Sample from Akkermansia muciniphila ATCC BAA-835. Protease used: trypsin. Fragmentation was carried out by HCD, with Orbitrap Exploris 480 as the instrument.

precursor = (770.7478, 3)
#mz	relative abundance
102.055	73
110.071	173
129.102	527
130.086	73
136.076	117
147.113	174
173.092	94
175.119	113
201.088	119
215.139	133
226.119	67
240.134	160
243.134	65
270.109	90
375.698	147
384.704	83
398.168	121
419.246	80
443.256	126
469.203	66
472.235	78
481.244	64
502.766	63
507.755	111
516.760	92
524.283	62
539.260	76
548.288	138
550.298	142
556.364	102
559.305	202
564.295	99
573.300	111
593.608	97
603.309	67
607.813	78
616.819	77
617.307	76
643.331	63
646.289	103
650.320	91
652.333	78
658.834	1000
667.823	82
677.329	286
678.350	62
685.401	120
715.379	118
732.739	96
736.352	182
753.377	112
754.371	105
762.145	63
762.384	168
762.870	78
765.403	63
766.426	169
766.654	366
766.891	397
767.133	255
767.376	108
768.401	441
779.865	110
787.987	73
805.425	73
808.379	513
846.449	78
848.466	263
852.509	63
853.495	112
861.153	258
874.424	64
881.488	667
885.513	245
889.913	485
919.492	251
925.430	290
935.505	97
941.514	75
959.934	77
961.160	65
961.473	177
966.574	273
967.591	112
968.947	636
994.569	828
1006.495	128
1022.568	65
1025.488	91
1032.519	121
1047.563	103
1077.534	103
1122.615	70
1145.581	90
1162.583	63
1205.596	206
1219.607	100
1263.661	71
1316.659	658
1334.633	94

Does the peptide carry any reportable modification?
Nope.

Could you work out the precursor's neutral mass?
2309.222 Da, i.e. (m/z − 1.00728) × 3.

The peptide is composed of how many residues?
The peptide is 22 residues long.

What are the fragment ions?
147.113 = y1+ +K | 556.364 = y5+ | 685.401 = y6+ +E | 848.466 = y7+ +Y | 919.492 = y8+ +A | 1047.563 = y9+ +Q | 524.283 = y9++ | 1162.583 = y10+ +D | 1219.607 = y11+ +G | 1316.659 = y12+ +P | 658.834 = y12++ | 715.379 = y13++ +L | 768.401 = b8+ | 384.704 = b8++ | 881.488 = b9+ +L | 994.569 = b10+ +L | 1263.661 = b13+ +PGD | 129.102 = y1-H2O+ | 130.086 = y1-NH3+ | 650.320 = y12-NH3++ | 375.698 = b8-H2O++ | 853.495 = a9+ | 966.574 = a10+ | 270.109 = PGD internal | 398.168 = PGDQ internal | 469.203 = PGDQA internal | 102.055 = imm E | 136.076 = imm Y

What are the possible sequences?
RELGPGTGLLPGDQAYEGRPVK 99%

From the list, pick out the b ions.
b8, b9, b10 and b13.